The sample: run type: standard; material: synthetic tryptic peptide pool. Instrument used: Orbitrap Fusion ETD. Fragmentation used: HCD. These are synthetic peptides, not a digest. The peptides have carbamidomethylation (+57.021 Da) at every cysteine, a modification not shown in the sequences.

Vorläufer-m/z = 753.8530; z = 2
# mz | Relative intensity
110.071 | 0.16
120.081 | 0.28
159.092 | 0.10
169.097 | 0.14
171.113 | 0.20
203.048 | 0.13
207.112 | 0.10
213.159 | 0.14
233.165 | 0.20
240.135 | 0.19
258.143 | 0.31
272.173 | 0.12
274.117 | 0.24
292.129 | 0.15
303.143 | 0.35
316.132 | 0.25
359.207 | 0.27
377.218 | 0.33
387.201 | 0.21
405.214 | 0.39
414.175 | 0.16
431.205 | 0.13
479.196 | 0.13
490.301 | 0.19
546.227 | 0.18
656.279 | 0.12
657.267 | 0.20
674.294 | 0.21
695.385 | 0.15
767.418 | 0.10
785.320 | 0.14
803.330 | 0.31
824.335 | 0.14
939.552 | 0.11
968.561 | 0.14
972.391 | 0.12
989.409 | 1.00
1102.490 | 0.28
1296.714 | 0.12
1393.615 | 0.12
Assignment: IGSFIWEQDQHF
Confidence: 99%
Modified residues: none
Formula: C71H95N17O20
Monoisotopic mass: 1505.6939 Da
Matched intensity: 74%
Cleavages seen: 10 of 11
Termini: one end was not made by the enzyme
Identified fragments: y(7) 989.409 | b(4) 405.214 | y(2) 303.143 | a(4) 377.218 | y(6) 803.330 | b(3) 258.143 | immonium F 120.081 | y(8) 1102.490 | int(WE) 316.132 | int(GSF-18) 274.117 | b(4)-18 387.201 | y(5) 674.294 | y(5)-17 657.267 | b(2) 171.113 | b(3)-18 240.135 | y(4) 546.227 | y(3)-17 414.175 | immonium H 110.071 | int(GSF) 292.129 | y(6)-18 785.320 | y(3) 431.205 | y(7)-17 972.391 | y(11) 1393.615 | y(5)-18 656.279 | immonium W 159.092